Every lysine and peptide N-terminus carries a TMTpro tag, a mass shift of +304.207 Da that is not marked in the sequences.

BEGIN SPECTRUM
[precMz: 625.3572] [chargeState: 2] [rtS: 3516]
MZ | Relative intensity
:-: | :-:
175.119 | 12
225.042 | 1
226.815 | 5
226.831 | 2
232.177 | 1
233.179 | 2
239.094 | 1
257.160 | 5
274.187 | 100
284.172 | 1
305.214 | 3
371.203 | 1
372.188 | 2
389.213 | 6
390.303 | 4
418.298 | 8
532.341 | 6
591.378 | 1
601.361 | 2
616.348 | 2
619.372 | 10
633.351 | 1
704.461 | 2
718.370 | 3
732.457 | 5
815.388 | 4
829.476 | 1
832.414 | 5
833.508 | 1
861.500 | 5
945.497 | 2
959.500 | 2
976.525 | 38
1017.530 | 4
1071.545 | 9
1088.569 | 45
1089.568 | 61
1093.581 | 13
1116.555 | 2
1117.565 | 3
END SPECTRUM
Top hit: LNSLEDVR (confidence 99%)
PTMs: only the fixed ones
Elemental formula: C47[13C]7H93N13[15N]2O18
Calculated monoisotopic mass: 1248.6999 Da
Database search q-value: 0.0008
Precursor neutral mass: 1248.700 Da
Fragment assignments:
- y1, 175.119
- y2-NH3, 257.160
- y2, 274.187
- intact tag, 305.214
- y3-H2O, 371.203
- y3-NH3, 372.188
- y3, 389.213
- a1, 390.303
- b1, 418.298
- b2, 532.341
- a3, 591.378
- b3-H2O, 601.361
- precursor-H2O++, 616.348
- b3, 619.372
- a4, 704.461
- y6, 718.370
- b4, 732.457
- y7-NH3, 815.388
- y7, 832.414
- a5, 833.508
- b5, 861.500
- b6-NH3, 959.500
- b6, 976.525

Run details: The proteins underwent trypsin digestion. What were the spectra measured on? Orbitrap Fusion Lumos.